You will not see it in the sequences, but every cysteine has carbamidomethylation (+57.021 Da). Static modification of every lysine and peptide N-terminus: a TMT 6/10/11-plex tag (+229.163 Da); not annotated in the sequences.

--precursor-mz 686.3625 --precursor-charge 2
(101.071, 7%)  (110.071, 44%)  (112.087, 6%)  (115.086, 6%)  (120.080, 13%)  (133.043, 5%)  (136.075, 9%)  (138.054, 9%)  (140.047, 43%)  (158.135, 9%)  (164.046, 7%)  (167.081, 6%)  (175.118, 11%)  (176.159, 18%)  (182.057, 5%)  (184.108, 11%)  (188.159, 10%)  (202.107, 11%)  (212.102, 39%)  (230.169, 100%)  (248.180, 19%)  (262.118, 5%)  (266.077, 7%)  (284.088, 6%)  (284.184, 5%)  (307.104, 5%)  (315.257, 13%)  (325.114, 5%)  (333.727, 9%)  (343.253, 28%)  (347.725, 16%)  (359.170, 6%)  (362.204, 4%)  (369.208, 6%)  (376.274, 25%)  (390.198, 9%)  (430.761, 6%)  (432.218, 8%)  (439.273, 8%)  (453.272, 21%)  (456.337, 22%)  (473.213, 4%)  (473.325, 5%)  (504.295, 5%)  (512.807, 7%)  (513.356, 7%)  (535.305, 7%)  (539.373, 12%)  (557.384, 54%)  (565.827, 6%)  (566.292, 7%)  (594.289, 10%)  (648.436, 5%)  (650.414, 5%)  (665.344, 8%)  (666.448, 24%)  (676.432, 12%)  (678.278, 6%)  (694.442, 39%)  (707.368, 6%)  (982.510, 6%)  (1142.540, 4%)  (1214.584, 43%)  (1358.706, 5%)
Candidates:
- CGFICEK	probable, 85%
Chemical formula: C54[13C]8H100N12[15N]2O16S2
Calculated mass: 1370.7092 Da
Mass error: +0.9 ppm
Bonds covered: 4 of 6
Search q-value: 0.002
Neutral mass: 1370.710 Da
Residues whose order the peaks leave open: G2-F3, C5-E6
Identified fragments: 376.274 = y(1) | 665.344 = y(3) | 982.510 = y(6) | 390.198 = b(1) | 594.289 = b(3) | 707.368 = b(4) | 362.204 = a(1) | 566.292 = a(3) | 120.080 = imm(F) | 133.043 = imm(C(cam)) | 230.169 = tag ion

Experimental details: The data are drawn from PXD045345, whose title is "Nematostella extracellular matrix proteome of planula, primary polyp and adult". Source organism: Nematostella vectensis. The sample: material: decellularized mesoglea (extracellular matrix). Proteolysis was carried out with trypsin. Instrument used: Q Exactive.